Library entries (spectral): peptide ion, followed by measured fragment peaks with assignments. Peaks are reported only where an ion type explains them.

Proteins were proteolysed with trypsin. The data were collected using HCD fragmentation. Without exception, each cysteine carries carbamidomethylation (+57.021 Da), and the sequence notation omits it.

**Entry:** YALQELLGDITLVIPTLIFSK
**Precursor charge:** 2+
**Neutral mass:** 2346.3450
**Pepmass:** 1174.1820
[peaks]
207.112 | 9 = a2
234.143 | 10 = y2
235.107 | 24 = b2
242.149 | 17 = int LQ
258.108 | 17 = int QE
294.180 | 8 = int IPT-H2O
312.190 | 16 = int IPT
313.187 | 8 = int ALQ
348.190 | 13 = b3
371.191 | 27 = int LQE
381.211 | 25 = y3
425.277 | 16 = int IPTL
442.228 | 11 = int ALQE
476.246 | 7 = b4
484.274 | 8 = int LQEL
494.297 | 14 = y4
588.266 | 10 = b5-NH3
605.290 | 20 = b5
607.380 | 7 = y5
718.374 | 19 = b6
805.479 | 100 = y7
831.456 | 10 = b7
918.565 | 34 = y8
1003.516 | 7 = b9
1017.631 | 15 = y9
1130.724 | 7 = y10
1231.765 | 18 = y11
1516.893 | 29 = y14
1629.966 | 11 = y15
//
Est. probability: 0.99

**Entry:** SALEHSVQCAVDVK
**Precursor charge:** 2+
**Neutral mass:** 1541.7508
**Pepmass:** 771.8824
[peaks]
110.071 | 56 = imm. H
129.102 | 51 = y1-H2O
130.086 | 31 = y1-NH3
131.081 | 13 = a2
147.113 | 74 = y1
159.076 | 24 = b2
187.108 | 9 = int SV
225.099 | 8 = int HS
228.170 | 9 = y2-H2O
243.133 | 11 = int LE
246.181 | 100 = y2
267.108 | 13 = int EH
272.160 | 26 = b3
361.208 | 35 = y3
446.169 | 13 = int CAVD
460.276 | 10 = y4
510.267 | 18 = a5
538.262 | 28 = b5
562.780 | 9 = y10-H2O++
571.784 | 32 = y10++
607.283 | 9 = b6-H2O
625.292 | 22 = b6
691.346 | 11 = y6
692.846 | 9 = y12++
706.349 | 14 = b7-H2O
724.362 | 12 = b7
762.874 | 9 = precursor-H2O++
819.404 | 12 = y7
852.421 | 19 = b8
918.473 | 14 = y8
1005.503 | 42 = y9
1012.453 | 9 = b9
1142.564 | 23 = y10
1182.555 | 9 = b11
1297.585 | 34 = b12
//
Est. probability: 0.99